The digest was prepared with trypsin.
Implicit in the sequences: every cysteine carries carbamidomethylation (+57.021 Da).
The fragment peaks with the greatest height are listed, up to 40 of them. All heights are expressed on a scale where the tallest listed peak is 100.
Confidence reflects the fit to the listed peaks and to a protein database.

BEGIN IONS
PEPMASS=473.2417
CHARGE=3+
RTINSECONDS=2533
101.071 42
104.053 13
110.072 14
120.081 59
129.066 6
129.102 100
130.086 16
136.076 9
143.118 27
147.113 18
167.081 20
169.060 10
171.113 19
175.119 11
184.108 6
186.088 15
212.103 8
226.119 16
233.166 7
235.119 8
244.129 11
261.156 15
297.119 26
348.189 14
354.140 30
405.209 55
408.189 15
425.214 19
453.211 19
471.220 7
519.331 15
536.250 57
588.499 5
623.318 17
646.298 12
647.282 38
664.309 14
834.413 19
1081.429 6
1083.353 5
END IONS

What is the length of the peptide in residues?
The peptide has 14 residues.

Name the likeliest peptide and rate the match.
EGQGVIGLQMGSNK, 99%

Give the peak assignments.
y1 +K 147.113, y2 +N 261.156, y3 +S 348.189, y4 +G 405.209, y5 +M 536.250, y6 +Q 664.309, y8 +GL 834.413, b5 471.220, y1-H2O 129.102, y1-NH3 130.086, y2-NH3 244.129, y6-H2O 646.298, y6-NH3 647.282, b2-H2O 169.060, b3-H2O 297.119, b4-H2O 354.140, b5-H2O 453.211, b7-H2O 623.318, internal-IG-CO 143.118, internal-IG 171.113, internal-GQ 186.088, imm. Q 101.071, imm. M 104.053

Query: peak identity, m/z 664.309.
The peak at m/z 664.309 comes from y6, that is, the last 6 residues (QMGSNK), charge 1+.

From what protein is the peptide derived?
Calponin (G4LUS0), residues 249 to 262; the same sequence is also encoded elsewhere (other genes: 1).

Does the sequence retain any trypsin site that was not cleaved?
Zero.

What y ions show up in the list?
y1, y2, y3, y4, y5, y6 and y8.